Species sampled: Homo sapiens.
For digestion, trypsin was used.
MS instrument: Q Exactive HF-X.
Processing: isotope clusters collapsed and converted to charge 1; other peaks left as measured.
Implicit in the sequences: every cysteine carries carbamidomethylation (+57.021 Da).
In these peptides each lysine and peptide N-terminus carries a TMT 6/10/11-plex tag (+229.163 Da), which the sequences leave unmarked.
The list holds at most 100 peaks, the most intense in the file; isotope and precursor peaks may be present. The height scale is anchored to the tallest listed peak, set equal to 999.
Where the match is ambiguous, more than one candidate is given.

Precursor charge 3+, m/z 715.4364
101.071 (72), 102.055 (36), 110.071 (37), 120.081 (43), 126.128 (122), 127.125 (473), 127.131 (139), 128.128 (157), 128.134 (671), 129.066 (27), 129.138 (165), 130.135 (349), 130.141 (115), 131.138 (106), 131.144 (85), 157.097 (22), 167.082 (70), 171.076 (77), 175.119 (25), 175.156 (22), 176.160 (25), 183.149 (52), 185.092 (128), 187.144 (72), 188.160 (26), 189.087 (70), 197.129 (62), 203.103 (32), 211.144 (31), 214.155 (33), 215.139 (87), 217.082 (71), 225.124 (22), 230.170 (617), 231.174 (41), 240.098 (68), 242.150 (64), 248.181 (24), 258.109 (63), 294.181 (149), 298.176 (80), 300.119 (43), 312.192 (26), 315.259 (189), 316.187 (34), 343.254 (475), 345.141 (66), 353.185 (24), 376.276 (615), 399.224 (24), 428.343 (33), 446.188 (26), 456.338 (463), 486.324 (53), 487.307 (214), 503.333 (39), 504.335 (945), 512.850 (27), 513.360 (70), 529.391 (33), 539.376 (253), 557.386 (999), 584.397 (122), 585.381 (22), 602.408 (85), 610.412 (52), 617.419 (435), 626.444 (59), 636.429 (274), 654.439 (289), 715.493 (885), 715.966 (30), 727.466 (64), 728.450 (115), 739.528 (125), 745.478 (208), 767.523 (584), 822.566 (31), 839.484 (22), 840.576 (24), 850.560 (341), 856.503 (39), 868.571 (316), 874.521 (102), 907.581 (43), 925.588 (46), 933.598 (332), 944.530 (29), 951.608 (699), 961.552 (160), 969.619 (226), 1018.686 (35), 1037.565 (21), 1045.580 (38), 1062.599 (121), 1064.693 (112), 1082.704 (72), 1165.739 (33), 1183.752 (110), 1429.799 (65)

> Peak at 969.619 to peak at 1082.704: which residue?
The gap is 113.085, which matches leucine or isoleucine (L/I), residue mass 113.084.

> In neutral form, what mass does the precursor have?
A neutral mass of 2143.287 Da follows from (m/z − 1.00728) × 3.

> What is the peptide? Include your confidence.
LLTPITTLTSEQIQK, probability 0.99

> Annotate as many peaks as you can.
b3 at 557.386, y2 at 504.335, b7-H2O at 951.608, tag reporter at 128.134, tag ion at 230.170, y1 at 376.276, b5 at 767.523, b1 at 343.254, tag reporter at 127.125, b2 at 456.338, y3 at 617.419, tag reporter at 130.135, b6-H2O at 850.560, b6 at 868.571, b4 at 654.439, b4-H2O at 636.429, b3-H2O at 539.376, b7 at 969.619, y2-NH3 at 487.307, y4 at 745.478, a1 at 315.259, tag reporter at 129.138, y6 at 961.552, tag reporter at 128.128, internal LTP-H2O at 294.181, tag reporter at 127.131, internal TT-H2O at 185.092, a5 at 739.528, tag reporter at 126.128, y7 at 1062.599, tag reporter at 130.141, y4-NH3 at 728.450, b8-H2O at 1064.693, b9 at 1183.752, tag reporter at 131.138, y5 at 874.521, internal LT at 215.139, tag reporter at 131.144, internal ITT-H2O at 298.176, internal TS-H2O at 171.076, internal LT-CO at 187.144, immonium Q at 101.071, b8 at 1082.704, internal SE at 217.082, internal TS at 189.087, internal EQ-H2O at 240.098, internal SEQ at 345.141, y4-H2O at 727.466, internal QI at 242.150, internal EQ at 258.109, internal LT-H2O at 197.129, a4 at 626.444, y2-H2O at 486.324, internal PI-CO at 183.149, tag ion+i at 231.174, y5-H2O at 856.503, y7-NH3 at 1045.580, immonium E at 102.055, internal ITT at 316.187, internal QI-CO at 214.155, b9-H2O at 1165.739, a2 at 428.343, a3 at 529.391, internal TT at 203.103, internal PI at 211.144, y6-NH3 at 944.530, internal LTP at 312.192, internal TSEQ at 446.188, a6 at 840.576